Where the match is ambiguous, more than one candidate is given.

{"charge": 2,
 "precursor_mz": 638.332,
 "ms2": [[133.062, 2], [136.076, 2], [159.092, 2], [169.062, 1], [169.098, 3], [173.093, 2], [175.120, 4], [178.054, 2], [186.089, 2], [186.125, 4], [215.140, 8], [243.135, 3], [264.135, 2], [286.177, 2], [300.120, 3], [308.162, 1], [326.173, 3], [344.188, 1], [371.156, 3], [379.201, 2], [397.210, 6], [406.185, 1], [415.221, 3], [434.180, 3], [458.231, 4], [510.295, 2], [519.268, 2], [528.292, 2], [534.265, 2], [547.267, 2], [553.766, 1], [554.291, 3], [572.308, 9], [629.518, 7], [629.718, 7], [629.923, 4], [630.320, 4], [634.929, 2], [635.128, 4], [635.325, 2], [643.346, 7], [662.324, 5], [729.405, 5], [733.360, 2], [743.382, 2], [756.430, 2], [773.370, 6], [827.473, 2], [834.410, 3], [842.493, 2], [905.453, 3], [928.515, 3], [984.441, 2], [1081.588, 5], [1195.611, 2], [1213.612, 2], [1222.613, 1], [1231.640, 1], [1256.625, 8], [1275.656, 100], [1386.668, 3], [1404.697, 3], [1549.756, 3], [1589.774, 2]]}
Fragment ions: y1+ (175.120), a4+ (406.185), b4+ (434.180), a5+ (519.268), b5+ (547.267), y6+ (729.405), y7+ (842.493), precursor+ (1275.656)
Plausible peptides:
1. (pyro)-QANHIVQQAQR (confidence 90%)
Modified residues: cyclisation to pyroglutamate on the N-terminus
Cleavages seen: 3 of 10
Order not shown by the fragments: Q1-H4, V6-Q10

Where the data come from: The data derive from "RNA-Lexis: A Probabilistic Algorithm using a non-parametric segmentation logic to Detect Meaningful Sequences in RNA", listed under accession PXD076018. organism=Homo sapiens. Digest: trypsin. Data were collected on Orbitrap Exploris 480. Charge deconvolution was applied to those fragments whose charge was readable.